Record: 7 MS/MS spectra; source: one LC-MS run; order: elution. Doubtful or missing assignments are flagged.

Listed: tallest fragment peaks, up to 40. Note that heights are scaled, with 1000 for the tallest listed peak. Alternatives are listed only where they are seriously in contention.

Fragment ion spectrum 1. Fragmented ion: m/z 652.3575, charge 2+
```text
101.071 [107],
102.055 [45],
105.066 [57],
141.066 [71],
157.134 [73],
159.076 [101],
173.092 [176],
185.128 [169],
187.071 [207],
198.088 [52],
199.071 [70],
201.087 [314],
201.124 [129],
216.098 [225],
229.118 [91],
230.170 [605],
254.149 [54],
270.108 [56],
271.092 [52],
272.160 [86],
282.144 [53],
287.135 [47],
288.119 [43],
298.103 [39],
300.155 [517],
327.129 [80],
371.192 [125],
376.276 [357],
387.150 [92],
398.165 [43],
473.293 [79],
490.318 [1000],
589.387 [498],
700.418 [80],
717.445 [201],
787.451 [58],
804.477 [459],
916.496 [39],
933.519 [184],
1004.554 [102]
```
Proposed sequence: ADIAESQVNK[+229.1629]
Conf.: 99%
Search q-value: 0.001
Observed mass: 1302.700 Da
Residues the ladder does not order: A1-D2
Assigned peaks: 101.071: imm(Q); 102.055: imm(E); 157.134: int. IA-28; 159.076: a2; 173.092: int. AE-28; 185.128: int. IA; 187.071: b2; 198.088: int. SQ-18; 201.087: int. AE; 201.124: int. DI-28; 216.098: int. SQ; 229.118: int. DI; 230.170: tag ion; 270.108: int. AES-18; 272.160: a3; 282.144: b3-18; 288.119: int. AES; 300.155: b3; 371.192: b4; 376.276: y1; 473.293: y2-17; 490.318: y2; 589.387: y3; 700.418: y4-17; 717.445: y4; 787.451: y5-17; 804.477: y5; 916.496: y6-17; 933.519: y6; 1004.554: y7

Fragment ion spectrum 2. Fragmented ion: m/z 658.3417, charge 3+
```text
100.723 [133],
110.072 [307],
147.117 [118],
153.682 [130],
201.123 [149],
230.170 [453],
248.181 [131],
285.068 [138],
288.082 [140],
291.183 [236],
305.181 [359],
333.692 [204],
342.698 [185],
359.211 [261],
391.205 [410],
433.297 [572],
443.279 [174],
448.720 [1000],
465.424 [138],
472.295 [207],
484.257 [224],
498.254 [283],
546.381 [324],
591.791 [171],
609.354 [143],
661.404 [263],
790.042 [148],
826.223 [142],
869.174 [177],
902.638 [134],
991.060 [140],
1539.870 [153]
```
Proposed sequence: [+229.1629]-EIHGN[+0.9840]DVEGMDLGK[+229.1629]
Conf.: 99%
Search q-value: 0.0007
Species: Oryctolagus cuniculus
Observed mass: 1972.003 Da
Residues the ladder does not order: E8-M10, G13-K14
Assigned peaks: 110.072: imm(H); 230.170: tag ion; 288.082: int. GN[+0.9840]D; 305.181: b3(2+); 333.692: b4(2+); 359.211: b1; 391.205: b5(2+); 433.297: y2; 448.720: b6(2+); 472.295: b2; 498.254: b7(2+); 546.381: y3; 609.354: b3; 661.404: y4

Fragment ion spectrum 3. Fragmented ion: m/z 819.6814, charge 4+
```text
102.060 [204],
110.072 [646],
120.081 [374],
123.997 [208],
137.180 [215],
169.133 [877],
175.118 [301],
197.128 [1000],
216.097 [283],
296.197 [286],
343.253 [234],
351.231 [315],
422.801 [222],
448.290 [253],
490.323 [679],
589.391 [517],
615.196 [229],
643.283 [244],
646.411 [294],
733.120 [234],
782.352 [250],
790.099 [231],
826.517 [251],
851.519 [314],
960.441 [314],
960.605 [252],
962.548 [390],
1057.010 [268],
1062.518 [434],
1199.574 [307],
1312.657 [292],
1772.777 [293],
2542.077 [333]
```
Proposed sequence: [+229.1629]-IFVGTSQVPVVFENTDLHSYVVMNHGR as its M+1 isotope
Conf.: 85%
Also possible: [+229.1629]-IFVGTSQVPVVFEN[+0.9840]TDLHSYVVMNHGR [5%]
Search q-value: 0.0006
Observed mass: 3274.696 Da (M+1 peak)
Residues the ladder does not order: T5-Q7, V8-D16, S19-G26
Assigned peaks for the first candidate: 110.072: imm(H); 120.081: imm(F); 175.118: y1; 296.197: int. VPV; 343.253: b1; 490.323: b2; 589.391: b3; 646.411: b4; 962.548: b7; 1062.518: y9; 1199.574: y10; 1312.657: y11

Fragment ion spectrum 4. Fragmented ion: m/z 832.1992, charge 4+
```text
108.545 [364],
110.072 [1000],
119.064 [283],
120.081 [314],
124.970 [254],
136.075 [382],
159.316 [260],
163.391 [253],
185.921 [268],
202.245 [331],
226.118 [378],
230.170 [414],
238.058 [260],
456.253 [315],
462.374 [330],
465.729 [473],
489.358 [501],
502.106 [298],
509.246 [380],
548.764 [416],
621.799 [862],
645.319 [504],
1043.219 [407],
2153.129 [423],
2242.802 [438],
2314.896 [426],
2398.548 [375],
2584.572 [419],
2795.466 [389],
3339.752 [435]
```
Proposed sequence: [+229.1629]-YDHLGDSPQILQDIASGTHPFSQVLK[+229.1629] as its M+1 isotope
Conf.: 60%
Also possible: something else [40%]
Observed mass: 3324.768 Da (M+1 peak)
Assigned peaks: 110.072: imm(H); 120.081: imm(F); 136.075: imm(Y); 230.170: tag ion; 465.729: b6(2+); 489.358: y2; 509.246: b7(2+); 548.764: b8-18(2+); 621.799: b9(2+); 645.319: b3

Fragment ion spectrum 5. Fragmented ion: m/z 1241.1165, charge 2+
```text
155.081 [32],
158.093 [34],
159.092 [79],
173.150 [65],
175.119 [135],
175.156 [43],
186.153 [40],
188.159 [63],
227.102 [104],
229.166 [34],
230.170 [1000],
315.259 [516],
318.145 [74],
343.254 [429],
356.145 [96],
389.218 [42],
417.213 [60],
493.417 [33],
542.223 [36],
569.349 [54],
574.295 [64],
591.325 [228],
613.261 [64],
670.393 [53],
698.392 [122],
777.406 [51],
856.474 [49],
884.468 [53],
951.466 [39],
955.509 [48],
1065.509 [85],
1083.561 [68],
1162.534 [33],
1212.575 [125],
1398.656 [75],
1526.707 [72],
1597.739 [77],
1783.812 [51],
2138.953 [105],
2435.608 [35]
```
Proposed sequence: [+229.1629]-LPEEWAQWFGGSSWPGYVR
Conf.: 99%
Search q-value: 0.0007
Species: Oryctolagus cuniculus
Observed mass: 2480.218 Da
Residues the ladder does not order: P2-E3, P15-V18
Assigned peaks: 155.081: int. PG; 158.093: y1-17; 159.092: imm(W); 175.119: y1; 227.102: int. PE; 230.170: tag ion; 315.259: a1; 318.145: int. PGY; 343.254: b1; 356.145: int. PEE; 417.213: int. PGYV; 542.223: int. PEEW; 569.349: b3; 574.295: y5-17; 591.325: y5; 613.261: int. PEEWA; 670.393: a4; 698.392: b4; 777.406: y6; 856.474: a5; 884.468: b5; 951.466: y8; 955.509: b6; 1065.509: y10; 1083.561: b7; 1212.575: y11; 1398.656: y12; 1526.707: y13; 1597.739: y14; 1783.812: y15; 2138.953: y18

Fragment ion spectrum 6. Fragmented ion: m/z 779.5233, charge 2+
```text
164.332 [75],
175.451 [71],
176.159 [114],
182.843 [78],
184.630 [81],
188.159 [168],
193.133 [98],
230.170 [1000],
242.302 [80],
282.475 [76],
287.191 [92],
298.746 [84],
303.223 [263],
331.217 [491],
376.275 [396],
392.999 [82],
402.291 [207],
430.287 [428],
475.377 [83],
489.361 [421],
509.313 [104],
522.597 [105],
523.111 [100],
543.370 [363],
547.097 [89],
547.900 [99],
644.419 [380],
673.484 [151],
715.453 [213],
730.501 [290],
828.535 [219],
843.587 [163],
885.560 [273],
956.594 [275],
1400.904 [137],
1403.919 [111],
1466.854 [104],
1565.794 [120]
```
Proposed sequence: [+229.1629]-TVLTALGAILK[+229.1629]
Conf.: 99%
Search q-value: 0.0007
Species: Oryctolagus cuniculus
Observed mass: 1557.032 Da
Residues the ladder does not order: none
Assigned peaks: 230.170: tag ion; 303.223: a1; 331.217: b1; 376.275: y1; 402.291: a2; 430.287: b2; 489.361: y2; 543.370: b3; 644.419: b4; 673.484: y4; 715.453: b5; 730.501: y5; 828.535: b6; 843.587: y6; 885.560: b7; 956.594: b8

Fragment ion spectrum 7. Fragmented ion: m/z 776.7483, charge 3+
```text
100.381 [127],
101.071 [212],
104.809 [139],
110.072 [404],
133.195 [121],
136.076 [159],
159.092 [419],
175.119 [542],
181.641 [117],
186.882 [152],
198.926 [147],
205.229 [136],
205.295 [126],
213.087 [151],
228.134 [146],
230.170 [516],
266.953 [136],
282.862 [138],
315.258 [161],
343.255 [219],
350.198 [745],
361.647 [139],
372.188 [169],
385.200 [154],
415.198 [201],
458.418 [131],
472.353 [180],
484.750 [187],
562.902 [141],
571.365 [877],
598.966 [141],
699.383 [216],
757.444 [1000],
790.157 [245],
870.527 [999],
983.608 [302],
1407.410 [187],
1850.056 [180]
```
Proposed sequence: [+229.1629]-LVEWIIVQC[+45.9877]GPDVGRPDR as its M+1 isotope
Conf.: 90%
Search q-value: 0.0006
Observed mass: 2327.223 Da (M+1 peak)
Residues the ladder does not order: V2-E3, V7-C9, G10-D12, V13-D17
Assigned peaks: 101.071: imm(Q); 159.092: imm(W); 175.119: y1; 213.087: int. PD; 228.134: int. VQ; 230.170: tag ion; 315.258: a1; 343.255: b1; 350.198: y6(2+); 415.198: int. VEW; 484.750: y9(2+); 571.365: b3; 699.383: y6; 757.444: b4; 870.527: b5; 983.608: b6

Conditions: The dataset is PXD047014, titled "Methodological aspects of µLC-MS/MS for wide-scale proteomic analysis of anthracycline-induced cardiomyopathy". In terms of species, the sample is from Oryctolagus cuniculus. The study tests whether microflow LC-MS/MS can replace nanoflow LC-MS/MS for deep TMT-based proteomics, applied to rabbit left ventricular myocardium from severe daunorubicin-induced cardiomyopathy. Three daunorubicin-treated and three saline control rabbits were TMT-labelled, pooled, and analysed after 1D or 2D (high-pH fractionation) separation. Conditions of this sample: strain: New Zealand White; material: left ventricular myocardium; tmt channels: daunorubicin-treated and saline control, 3 animals each. The digest was prepared with trypsin. Run on Q Exactive, fragmented with HCD.